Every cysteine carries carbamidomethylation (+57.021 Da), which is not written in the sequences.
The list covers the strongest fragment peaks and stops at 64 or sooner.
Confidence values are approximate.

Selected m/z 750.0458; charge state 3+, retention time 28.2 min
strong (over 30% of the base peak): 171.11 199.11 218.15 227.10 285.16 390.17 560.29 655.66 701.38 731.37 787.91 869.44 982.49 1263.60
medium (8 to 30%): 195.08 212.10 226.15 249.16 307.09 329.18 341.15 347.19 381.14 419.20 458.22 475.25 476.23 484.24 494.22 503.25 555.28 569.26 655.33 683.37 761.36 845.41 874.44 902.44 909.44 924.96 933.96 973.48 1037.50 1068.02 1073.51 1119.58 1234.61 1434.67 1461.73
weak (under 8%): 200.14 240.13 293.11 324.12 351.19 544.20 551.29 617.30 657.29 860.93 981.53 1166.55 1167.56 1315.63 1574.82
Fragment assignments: 218.15 y2; 347.19 y3; 476.23 y4; 701.38 y6; 351.19 y6^2+; 1119.58 y9; 560.29 y9^2+; 1234.61 y10; 1461.73 y13; 731.37 y13^2+; 1574.82 y14; 787.91 y14^2+; 869.44 y15^2+; 933.96 y16^2+; 982.49 y17^2+; 655.33 y17^3+; 1068.02 y19^2+; 171.11 b2; 285.16 b3; 200.14 y2-18; 329.18 y3-18; 458.22 y4-18; 683.37 y6-18; 551.29 y9-18^2+; 860.93 y15-17^2+; 924.96 y16-18^2+; 973.48 y17-18^2+; 494.22 b5-17; 657.29 b6-17; 199.11 int. PE-28; 212.10 int. NP; 226.15 int. PK; 227.10 int. PE; 293.11 int. EY; 341.15 int. NPE; 390.17 int. PEY; 419.20 int. DFR; 484.24 int. PKEE; 503.25 int. PEYI; 555.28 int. PKEEA; 655.66 y17^3+ isotope
Proposed peptide: IGNPEYIGGIDFRDPKEEAK [near certain, 99%]
Calculated mass: 2247.1172 Da
Error: -0.7 ppm
Explained intensity: 80%
Cleavages seen: 13 of 19
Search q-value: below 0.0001
Protein match: 5'-nucleotidase (nutA, B6EHI5)
Position in protein: 182-201
Measured neutral mass: 2247.116 Da
Order not fixed by the main ion series: G8-I10, F12-D14, P15-K16, A19-K20

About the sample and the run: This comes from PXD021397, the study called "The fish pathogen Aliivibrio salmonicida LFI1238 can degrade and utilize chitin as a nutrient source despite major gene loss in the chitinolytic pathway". Organism of origin: Aliivibrio salmonicida LFI1238. Conditions of this sample: strain: LFI1238; medium: minimal medium with 1% beta-chitin as sole carbon source; time: mid-exponential phase. Proteolysis was carried out with trypsin. Recorded with HCD fragmentation (instrument: Q Exactive).